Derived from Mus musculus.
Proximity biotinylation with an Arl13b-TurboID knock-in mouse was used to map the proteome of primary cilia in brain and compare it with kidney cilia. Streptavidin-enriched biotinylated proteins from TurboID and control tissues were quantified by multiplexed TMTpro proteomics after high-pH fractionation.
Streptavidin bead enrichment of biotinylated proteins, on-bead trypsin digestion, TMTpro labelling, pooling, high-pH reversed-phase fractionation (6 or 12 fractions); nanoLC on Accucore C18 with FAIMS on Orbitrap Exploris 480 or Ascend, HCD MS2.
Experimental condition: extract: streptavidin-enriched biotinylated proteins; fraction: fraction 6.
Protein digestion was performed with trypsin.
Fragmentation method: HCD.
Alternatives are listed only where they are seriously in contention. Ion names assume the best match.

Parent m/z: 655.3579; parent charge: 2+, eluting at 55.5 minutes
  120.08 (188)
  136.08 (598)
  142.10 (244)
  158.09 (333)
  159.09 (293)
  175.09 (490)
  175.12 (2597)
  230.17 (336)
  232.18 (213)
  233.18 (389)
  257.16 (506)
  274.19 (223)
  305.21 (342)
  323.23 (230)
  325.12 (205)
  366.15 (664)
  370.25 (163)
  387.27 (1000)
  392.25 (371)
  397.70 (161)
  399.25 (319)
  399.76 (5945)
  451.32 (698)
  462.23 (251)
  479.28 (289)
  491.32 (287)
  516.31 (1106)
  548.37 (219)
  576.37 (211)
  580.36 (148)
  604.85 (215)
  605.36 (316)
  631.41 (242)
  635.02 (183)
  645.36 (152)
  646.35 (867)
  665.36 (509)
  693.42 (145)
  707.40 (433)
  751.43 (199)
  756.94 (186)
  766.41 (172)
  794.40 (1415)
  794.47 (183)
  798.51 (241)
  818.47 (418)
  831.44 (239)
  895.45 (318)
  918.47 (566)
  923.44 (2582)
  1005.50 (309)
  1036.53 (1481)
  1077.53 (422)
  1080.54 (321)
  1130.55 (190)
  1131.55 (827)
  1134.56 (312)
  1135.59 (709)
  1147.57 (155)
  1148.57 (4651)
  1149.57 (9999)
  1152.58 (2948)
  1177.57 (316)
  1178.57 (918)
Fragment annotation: 158.09 y1-NH3+, 159.09 immonium W, 175.12 y1+, 257.16 y2-NH3+, 274.19 y2+, 305.21 tag ion, 370.25 y3-NH3+, 387.27 y3+, 392.25 b1+, 479.28 b2+, 516.31 y4+, 645.36 y5+, 646.35 parent-H2O++, 665.36 b3+, 766.41 a4+, 794.40 b4+, 831.44 y6+, 895.45 a5+, 918.47 y7+, 923.44 b5+, 1036.53 b6+, 1135.59 b7+
Likeliest peptide: [+304.2071]-SSWEELVR (0.99)
Elemental formula: C52[13C]7H93N13[15N]2O18 | Calculated monoisotopic mass: 1308.6999 Da | Explained intensity: 31% | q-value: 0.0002 | Species: Mus musculus